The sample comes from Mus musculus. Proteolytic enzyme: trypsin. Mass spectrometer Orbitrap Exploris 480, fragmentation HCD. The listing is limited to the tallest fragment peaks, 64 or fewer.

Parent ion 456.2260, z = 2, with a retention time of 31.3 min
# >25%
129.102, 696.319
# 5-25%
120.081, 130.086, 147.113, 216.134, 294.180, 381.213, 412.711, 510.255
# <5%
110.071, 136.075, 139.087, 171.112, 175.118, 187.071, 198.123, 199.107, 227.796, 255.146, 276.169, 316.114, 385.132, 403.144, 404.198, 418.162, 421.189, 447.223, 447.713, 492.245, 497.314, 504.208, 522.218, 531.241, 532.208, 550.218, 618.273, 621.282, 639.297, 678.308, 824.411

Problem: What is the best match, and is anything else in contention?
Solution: SKGQ(+0.98)ESFK
Certainty: secure, 99%

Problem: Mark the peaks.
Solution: 120.081 (F immonium); 129.102 (y1-H2O); 130.086 (y1-NH3); 147.113 (y1); 187.071 (internal-GQ(+0.98)); 198.123 (b2-H2O); 199.107 (b2-NH3); 216.134 (b2); 255.146 (b3-H2O); 276.169 (y2-H2O); 294.180 (y2); 316.114 (internal-GQ(+0.98)E); 381.213 (y3); 403.144 (internal-GQ(+0.98)ES); 404.198 (y7-NH3(2+)); 412.711 (y7(2+)); 447.223 (parent-H2O(2+)); 447.713 (parent-NH3(2+)); 492.245 (y4-H2O); 510.255 (y4); 531.241 (b5); 618.273 (b6); 621.282 (y5-H2O); 639.297 (y5); 678.308 (y6-H2O); 696.319 (y6); 824.411 (y7)

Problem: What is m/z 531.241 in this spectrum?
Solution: Ion: b5. m/z: 531.241. Corresponds to the first 5 residues (SKGQE), charge 1+.

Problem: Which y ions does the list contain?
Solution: y1, y2, y3, y4, y5, y6 and y7.

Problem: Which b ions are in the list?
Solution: b2, b5 and b6.

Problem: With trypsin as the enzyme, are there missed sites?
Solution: It contains 1, located after K2.